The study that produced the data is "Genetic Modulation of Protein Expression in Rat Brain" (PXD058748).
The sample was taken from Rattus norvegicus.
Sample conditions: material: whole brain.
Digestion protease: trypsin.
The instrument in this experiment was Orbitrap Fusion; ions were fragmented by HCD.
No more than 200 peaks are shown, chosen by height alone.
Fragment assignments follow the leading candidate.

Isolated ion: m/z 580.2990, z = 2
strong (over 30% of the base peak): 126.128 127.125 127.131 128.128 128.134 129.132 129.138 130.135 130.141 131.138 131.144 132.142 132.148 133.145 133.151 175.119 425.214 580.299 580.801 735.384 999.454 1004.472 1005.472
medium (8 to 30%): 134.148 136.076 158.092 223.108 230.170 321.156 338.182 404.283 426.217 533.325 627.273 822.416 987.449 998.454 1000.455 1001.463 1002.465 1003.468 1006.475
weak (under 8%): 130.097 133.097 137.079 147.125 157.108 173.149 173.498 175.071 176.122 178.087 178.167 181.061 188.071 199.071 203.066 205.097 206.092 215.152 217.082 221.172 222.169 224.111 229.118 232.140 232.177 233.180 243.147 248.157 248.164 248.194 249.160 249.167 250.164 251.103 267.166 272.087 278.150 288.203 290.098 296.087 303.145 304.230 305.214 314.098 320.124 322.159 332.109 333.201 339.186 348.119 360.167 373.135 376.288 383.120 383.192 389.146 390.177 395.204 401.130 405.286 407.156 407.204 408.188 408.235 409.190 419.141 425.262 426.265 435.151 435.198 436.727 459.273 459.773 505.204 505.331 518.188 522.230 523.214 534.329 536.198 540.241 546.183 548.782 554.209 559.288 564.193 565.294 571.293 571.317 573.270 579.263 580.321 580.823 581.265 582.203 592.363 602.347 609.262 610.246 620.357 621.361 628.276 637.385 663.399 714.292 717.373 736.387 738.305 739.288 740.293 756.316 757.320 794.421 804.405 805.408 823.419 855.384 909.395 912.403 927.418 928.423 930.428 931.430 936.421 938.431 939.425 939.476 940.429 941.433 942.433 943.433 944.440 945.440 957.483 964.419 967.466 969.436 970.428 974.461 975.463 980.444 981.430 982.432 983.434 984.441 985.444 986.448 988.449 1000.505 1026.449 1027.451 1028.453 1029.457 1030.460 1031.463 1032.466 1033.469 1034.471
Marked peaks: 175.119 = y1, 338.182 = y2, 425.214 = y3, 540.241 = y4, 627.273 = y5, 756.316 = y6, 404.283 = b1, 533.325 = b2, 620.357 = b3, 735.384 = b4, 822.416 = b5, 157.108 = y1-H2O, 158.092 = y1-NH3, 321.156 = y2-NH3, 407.204 = y3-H2O, 408.188 = y3-NH3, 522.230 = y4-H2O, 523.214 = y4-NH3, 609.262 = y5-H2O, 610.246 = y5-NH3, 738.305 = y6-H2O, 739.288 = y6-NH3, 602.347 = b3-H2O, 717.373 = b4-H2O, 804.405 = b5-H2O, 967.466 = b6-H2O, 376.288 = a1, 505.331 = a2, 592.363 = a3, 794.421 = a5, 571.293 = precursor-H2O 2+, 580.299 = precursor 2+, 175.071 = internal SD-CO, 199.071 = internal ES-H2O, 203.066 = internal SD, 217.082 = internal ES, 223.108 = internal SY-CO, 251.103 = internal SY, 272.087 = internal SDS-H2O, 290.098 = internal SDS, 314.098 = internal ESD-H2O, 332.109 = internal ESD, 419.141 = internal ESDS, 136.076 = imm. Y, 305.214 = whole tag, 126.128 = reporter ion, 127.125 = reporter ion, 127.131 = reporter ion, 128.128 = reporter ion, 128.134 = reporter ion, 129.132 = reporter ion, 129.138 = reporter ion, 130.135 = reporter ion, 130.141 = reporter ion, 131.138 = reporter ion, 131.144 = reporter ion, 132.142 = reporter ion, 132.148 = reporter ion, 133.145 = reporter ion, 133.151 = reporter ion, 134.148 = reporter ion, 137.079 = imm. Y iso1, 176.122 = y1 iso1, 224.111 = internal SY-CO iso1, 322.159 = y2-NH3 iso1, 339.186 = y2 iso1, 405.286 = b1 iso1, 409.190 = y3-NH3 iso1, 426.217 = y3 iso1, 534.329 = b2 iso1, 580.801 = precursor 2+ iso1, 621.361 = b3 iso1, 628.276 = y5 iso1, 736.387 = b4 iso1, 740.293 = y6-NH3 iso1, 757.320 = y6 iso1, 805.408 = b5-H2O iso1, 823.419 = b5 iso1
Best hit: [TMTpro]-VESDSYR [high, 99%]
Elemental formula: C43[13C]7H79N11[15N]2O18
Precursor error: -0.6 ppm
Bonds covered: 6 of 6
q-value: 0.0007
Source protein: Enolase-phosphatase E1 (Enoph1, Q5PPH0)
Protein positions: 185-191
Species: Rattus norvegicus
Precursor neutral mass: 1158.583 Da
Residues the ladder does not order: none